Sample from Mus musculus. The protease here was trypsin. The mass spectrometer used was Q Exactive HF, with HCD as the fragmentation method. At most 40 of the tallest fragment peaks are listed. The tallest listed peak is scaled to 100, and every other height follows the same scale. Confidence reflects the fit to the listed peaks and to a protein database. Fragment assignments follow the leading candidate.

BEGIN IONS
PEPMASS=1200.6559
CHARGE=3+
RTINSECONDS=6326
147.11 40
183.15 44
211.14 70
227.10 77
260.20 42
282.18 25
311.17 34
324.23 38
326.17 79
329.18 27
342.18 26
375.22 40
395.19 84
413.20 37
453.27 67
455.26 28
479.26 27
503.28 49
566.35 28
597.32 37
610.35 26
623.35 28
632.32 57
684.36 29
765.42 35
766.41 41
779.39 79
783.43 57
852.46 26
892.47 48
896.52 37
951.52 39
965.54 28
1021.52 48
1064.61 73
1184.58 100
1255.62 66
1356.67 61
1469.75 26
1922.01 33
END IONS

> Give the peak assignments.
y1+	147.11
y2+	260.20
y3+	375.22
y4+	503.28
y5+	632.32
y6+	779.39
y7+	892.47
y8+	1021.52
y9+	1184.58
y10+	1255.62
y11+	1356.67
y12+	1469.75
y16+	1922.01
b4+	329.18
b7+	684.36
b8+	783.43
b9+	896.52
b4-H2O+	311.17
b8-H2O+	765.42
b8-NH3+	766.41
b10-H2O+	965.54
b11-H2O+	1064.61
PL-CO internal	183.15
PL internal	211.14
PE internal	227.10
IAP internal	282.18
PLL internal	324.23
VPE internal	326.17
NQV internal	342.18
SVPE internal	413.20
PLLE internal	453.27
VINQ internal	455.26
PLLEL internal	566.35
PEVSIA internal	597.32

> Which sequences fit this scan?
AASVINQVLSVPEVSIAPLLELTAYEIFEQDLK
Conf.: 99%

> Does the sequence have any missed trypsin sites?
It has none.

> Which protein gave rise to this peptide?
Nucleolar complex protein 4 homolog (Noc4l, Q8BHY2), residues 452 to 484.

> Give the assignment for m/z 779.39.
Peak m/z 779.39 -> y6+: the last 6 residues (FEQDLK), charge 1+.